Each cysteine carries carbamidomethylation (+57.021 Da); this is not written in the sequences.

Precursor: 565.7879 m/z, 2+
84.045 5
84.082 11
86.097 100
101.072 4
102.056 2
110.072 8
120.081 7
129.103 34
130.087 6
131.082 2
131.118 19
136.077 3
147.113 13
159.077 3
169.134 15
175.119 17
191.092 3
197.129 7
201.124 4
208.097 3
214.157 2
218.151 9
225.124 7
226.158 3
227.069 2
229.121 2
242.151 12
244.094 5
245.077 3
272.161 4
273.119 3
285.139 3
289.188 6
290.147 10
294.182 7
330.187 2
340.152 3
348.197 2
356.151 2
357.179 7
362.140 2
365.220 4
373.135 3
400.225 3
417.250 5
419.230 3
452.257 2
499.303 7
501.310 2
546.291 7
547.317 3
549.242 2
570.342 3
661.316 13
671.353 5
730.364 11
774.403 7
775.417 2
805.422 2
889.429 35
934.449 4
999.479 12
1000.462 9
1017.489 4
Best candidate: IQDIDEQAAK
Match confidence: confident, 99%
Next best: n/a
Modified residues: none
Calculated mass: 1129.5615 Da
Precursor mass error: -0.2 ppm
Share of listed intensity explained: 66%
Backbone bonds with an ion: 9 of 9
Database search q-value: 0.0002
From protein: Cytochrome bc1 complex Rieske iron-sulfur subunit (aioB, A0ABY3Z8I0)
Position in protein: 46-55
Taxon: Streptomyces rimosus
Interpreted peaks: 86.097: Imm-L/I | 889.429: y8 | 129.103: y1-H2O | 147.113: y1 | 661.316: y6 | 999.479: y9-H2O | 242.151: b2 | 84.082: Imm-K-NH3 | 1000.462: y9-NH3 | 218.151: y2 | 225.124: b2-NH3 | 357.179: b3 | 774.403: y7 | 546.291: y5 | 289.188: y3 | 130.087: y1-NH3 | 244.094: internal-QD | 417.250: y4 | 84.045: Imm-E-H2O | 272.161: y3-NH3 | 101.072: Imm-Q | 1017.489: y9 | 201.124: y2-NH3 | 340.152: b3-NH3 | 245.077: internal-DE | 373.135: internal-DEQ | 229.121: internal-DI | 452.257: b4-H2O | 102.056: Imm-E | 227.069: internal-DE-H2O | 214.157: a2

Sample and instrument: Sample species: Streptomyces rimosus subsp. rimosus. Conditions of this sample: material: cells. Proteins were cut into peptides with trypsin. The mass spectrometer used for acquisition was Q Exactive HF. Multiply charged fragments may be listed at their singly charged m/z, since the data were charge-deconvoluted.